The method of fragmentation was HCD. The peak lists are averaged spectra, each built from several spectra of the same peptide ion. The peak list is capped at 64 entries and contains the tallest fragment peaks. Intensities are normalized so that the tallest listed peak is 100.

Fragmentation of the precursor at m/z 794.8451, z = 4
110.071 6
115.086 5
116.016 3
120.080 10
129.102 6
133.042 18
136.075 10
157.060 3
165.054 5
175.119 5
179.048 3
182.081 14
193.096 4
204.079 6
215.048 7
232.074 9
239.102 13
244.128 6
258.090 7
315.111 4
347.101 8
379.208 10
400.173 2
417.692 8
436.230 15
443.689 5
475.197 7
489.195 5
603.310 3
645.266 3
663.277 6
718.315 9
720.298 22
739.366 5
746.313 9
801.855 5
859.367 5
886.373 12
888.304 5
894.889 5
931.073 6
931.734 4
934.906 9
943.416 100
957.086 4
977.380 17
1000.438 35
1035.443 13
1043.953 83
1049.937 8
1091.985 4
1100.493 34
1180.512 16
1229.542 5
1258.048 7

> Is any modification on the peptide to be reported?
Yes. Present: carbamidomethylation on C2, carbamidomethylation on C9, carbamidomethylation on C14, carbamidomethylation on C20 and carbamidomethylation on C23.

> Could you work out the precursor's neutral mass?
(m/z − 1.00728) × 4 = 3175.351 Da.

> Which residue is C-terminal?
That is tyrosine (Y).

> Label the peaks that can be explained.
182.081 (y1 +Y) | 239.102 (y2 +G) | 894.889 (y15²⁺) | 943.416 (y16²⁺ +P) | 1000.438 (y17²⁺ +N) | 1043.953 (y18²⁺ +S) | 1100.493 (y19²⁺ +I) | 1180.512 (y20²⁺ +C[Carbamidomethyl]) | 232.074 (b2 +AC[Carbamidomethyl]) | 347.101 (b3 +D) | 475.197 (b4 +K) | 663.277 (b6 +ST) | 720.298 (b7 +G) | 977.380 (b9 +PC[Carbamidomethyl]) | 489.195 (b9²⁺) | 859.367 (b23³⁺) | 931.073 (b25³⁺ +NT) | 886.373 (y15-NH3²⁺) | 934.906 (y16-NH3²⁺) | 1035.443 (y18-NH3²⁺) | 1091.985 (y19-NH3²⁺) | 645.266 (b6-H2O) | 400.173 (b8-H2O²⁺) | 204.079 (a2) | 244.128 (int(DK)) | 258.090 (int(PC[Carbamidomethyl])) | 315.111 (int(GPC[Carbamidomethyl])) | 120.080 (imm F) | 133.042 (imm C(cam)) | 136.075 (imm Y)

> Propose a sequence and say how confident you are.
1. AC[Carbamidomethyl]DKSTGPC[Carbamidomethyl]ISNPC[Carbamidomethyl]GLRARC[Carbamidomethyl]GPC[Carbamidomethyl]NTFGY (prob. 99%)

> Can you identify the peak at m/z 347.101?
The ion b3 gives the peak at m/z 347.101; it corresponds to the first 3 residues (ACD), charge 1+.

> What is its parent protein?
Keratin, type I cuticular Ha3-I (KRT33A, O76009), residues 377 to 404.

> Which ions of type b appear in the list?
b2, b3, b4, b6, b7, b9, b23 and b25.